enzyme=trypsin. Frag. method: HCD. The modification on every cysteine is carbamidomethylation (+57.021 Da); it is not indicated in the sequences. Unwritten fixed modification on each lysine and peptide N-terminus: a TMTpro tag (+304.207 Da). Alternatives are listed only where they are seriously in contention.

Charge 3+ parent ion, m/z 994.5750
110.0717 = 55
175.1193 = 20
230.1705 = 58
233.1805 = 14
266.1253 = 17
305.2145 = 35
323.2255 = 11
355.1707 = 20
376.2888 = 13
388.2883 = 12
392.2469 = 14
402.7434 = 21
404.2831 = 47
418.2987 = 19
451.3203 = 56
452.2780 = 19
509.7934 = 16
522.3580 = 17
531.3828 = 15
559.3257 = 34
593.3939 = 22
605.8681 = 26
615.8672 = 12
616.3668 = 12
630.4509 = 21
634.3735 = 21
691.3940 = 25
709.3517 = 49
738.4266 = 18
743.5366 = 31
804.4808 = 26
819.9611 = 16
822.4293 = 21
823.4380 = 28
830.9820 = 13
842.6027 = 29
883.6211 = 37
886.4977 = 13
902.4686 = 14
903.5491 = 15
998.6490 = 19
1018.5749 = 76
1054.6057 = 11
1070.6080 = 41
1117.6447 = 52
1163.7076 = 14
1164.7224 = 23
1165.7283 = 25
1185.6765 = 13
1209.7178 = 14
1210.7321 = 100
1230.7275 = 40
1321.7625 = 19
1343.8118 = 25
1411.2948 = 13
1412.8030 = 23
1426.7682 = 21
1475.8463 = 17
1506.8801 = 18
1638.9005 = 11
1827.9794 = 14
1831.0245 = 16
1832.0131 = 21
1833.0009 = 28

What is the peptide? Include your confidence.
VTEGLVDVILYHQPDDKK - secure, 99%

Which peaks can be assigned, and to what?
imm H 110.0717, int. HQ 266.1253, intact tag 305.2145, a1 376.2888, b1 404.2831, y1 451.3203, y5^2 605.8681, b3-H2O 616.3668, b3 634.3735, b4 691.3940, y7^2 738.4266, b5 804.4808, y8^2 819.9611, y2 883.6211, b13^2 886.4977, b6 903.5491, y3 998.6490, b7 1018.5749, b8 1117.6447, y5 1210.7321, b9 1230.7275, y6-NH3 1321.7625, b10 1343.8118, y7 1475.8463, b11 1506.8801, y8 1638.9005

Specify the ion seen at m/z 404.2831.
The identity of the m/z 404.2831 peak is b1: the first residue (V), charge 1+.

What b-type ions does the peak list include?
b1, b3, b4, b5, b6, b7, b8, b9, b10, b11 and b13.